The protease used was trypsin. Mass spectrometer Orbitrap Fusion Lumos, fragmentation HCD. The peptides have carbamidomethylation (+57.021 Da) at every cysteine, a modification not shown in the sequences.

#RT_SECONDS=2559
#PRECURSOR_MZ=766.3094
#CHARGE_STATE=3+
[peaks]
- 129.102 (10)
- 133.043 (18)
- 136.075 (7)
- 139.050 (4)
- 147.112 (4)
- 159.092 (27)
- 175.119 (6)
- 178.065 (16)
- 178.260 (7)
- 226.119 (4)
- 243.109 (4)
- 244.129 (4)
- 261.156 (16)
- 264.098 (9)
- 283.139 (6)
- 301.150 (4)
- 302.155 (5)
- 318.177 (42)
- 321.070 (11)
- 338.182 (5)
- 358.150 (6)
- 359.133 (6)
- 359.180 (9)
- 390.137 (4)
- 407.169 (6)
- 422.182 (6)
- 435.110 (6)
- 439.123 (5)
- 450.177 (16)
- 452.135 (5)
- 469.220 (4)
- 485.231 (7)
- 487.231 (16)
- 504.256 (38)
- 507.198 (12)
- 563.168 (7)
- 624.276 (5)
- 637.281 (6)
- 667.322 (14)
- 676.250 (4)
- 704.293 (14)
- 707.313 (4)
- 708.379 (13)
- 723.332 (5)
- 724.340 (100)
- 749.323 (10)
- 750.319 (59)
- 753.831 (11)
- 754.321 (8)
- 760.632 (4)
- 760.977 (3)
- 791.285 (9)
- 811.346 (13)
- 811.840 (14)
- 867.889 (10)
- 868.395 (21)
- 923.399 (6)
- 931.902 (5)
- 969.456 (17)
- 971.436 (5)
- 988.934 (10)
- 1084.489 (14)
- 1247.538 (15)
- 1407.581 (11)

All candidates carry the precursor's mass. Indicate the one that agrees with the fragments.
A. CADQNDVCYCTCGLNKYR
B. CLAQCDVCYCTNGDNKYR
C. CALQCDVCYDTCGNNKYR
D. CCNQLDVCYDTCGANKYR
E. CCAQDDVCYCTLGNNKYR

Answer: D (CCNQLDVCYDTCGANKYR). Matching b and y ions: 2 for A, 2 for B, 2 for C, 21 for D and 4 for E.

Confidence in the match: secure
Labelled peaks: y1 at 175.119, y2 at 338.182, y6 at 708.379, y7 at 868.395, y8 at 969.456, y8++ at 485.231, y9 at 1084.489, y10 at 1247.538, y10++ at 624.276, y11 at 1407.581, y11++ at 704.293, y12++ at 753.831, y13++ at 811.346, y14++ at 867.889, y15++ at 931.902, y16++ at 988.934, b2 at 321.070, b3 at 435.110, b4 at 563.168, b5 at 676.250, b6 at 791.285, y15-NH3++ at 923.399, a1 at 133.043, p-NH3+++ at 760.632, internal GAN at 243.109, imm(Y) at 136.075